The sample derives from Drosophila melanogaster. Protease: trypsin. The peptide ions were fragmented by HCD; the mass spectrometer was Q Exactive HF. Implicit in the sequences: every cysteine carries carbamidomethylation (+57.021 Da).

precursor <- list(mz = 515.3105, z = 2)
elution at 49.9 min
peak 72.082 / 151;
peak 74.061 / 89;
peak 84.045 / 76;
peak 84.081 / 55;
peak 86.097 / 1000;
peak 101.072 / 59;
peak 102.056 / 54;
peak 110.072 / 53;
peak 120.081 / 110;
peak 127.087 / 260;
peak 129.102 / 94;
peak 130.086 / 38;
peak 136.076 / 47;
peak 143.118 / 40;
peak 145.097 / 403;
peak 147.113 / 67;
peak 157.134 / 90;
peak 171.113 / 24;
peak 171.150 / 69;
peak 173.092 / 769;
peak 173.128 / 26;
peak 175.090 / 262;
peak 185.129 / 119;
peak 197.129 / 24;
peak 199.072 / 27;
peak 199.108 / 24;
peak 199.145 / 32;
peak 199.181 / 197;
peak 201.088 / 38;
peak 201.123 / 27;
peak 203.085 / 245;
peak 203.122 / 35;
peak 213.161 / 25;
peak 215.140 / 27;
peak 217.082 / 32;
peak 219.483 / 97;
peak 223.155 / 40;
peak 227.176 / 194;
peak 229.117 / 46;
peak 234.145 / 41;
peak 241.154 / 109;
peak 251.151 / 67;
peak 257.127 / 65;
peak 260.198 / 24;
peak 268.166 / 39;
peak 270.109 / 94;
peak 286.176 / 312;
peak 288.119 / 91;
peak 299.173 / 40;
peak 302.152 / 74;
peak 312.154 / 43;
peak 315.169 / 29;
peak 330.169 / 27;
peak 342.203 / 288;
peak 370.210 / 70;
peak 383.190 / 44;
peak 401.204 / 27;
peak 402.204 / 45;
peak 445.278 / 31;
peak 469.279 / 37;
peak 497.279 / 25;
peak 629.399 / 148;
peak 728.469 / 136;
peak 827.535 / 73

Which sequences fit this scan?
  AMVVLANAIK - 99%

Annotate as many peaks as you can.
imm V at 72.08, imm K-NH3 at 84.08, imm L/I at 86.10, y1-H2O+ at 129.10, y1-NH3+ at 130.09, y1+ at 147.11, a2+ at 175.09, b2+ at 203.09, internal-ANA at 257.13, y2+ at 260.20, internal-LAN at 299.17, b3+ at 302.15, internal-LANA at 370.21, y4+ at 445.28, y6+ at 629.40, y7+ at 728.47, y8+ at 827.54